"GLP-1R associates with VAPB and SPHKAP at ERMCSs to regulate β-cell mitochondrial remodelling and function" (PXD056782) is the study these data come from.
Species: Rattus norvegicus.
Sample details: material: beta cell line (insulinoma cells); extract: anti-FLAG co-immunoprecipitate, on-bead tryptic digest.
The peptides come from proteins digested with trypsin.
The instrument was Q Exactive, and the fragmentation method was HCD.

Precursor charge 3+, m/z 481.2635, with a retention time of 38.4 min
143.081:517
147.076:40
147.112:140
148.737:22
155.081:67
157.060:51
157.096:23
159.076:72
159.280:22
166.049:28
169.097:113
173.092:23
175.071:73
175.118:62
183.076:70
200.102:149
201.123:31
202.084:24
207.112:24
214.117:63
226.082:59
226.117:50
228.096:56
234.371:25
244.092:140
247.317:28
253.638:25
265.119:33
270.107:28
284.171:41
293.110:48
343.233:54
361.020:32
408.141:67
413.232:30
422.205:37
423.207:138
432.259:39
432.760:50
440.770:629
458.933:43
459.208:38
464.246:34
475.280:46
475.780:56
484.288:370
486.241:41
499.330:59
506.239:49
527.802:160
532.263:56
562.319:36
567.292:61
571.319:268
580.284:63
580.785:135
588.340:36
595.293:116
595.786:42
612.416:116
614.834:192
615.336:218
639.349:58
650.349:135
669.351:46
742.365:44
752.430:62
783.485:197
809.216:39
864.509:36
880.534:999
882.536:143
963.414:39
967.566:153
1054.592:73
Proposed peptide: AAASSSSPGNIRPVK [0.99]
Precursor mass error: +0.1 ppm
Matched intensity: 63%
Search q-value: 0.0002
Neutral mass: 1440.769 Da
Order not fixed by the main ion series: G9-N10, P13-V14
Interpreted peaks: b2 143.081; int. SS-CO 147.076; y1 147.112; int. PG 155.081; int. SS-H2O 157.060; int. AS 159.076; int. SS 175.071; b3 214.117; y3 343.233; y8-NH3 2+ 432.259; y8 2+ 440.770; y9-H2O 2+ 475.280; y9 2+ 484.288; y4 499.330; y10 2+ 527.802; y11 2+ 571.319; y5 612.416; y12 2+ 614.834; y12 2+ M+1 615.336; y13 2+ 650.349; y7 783.485; y8 880.534; y9 967.566; y10 1054.592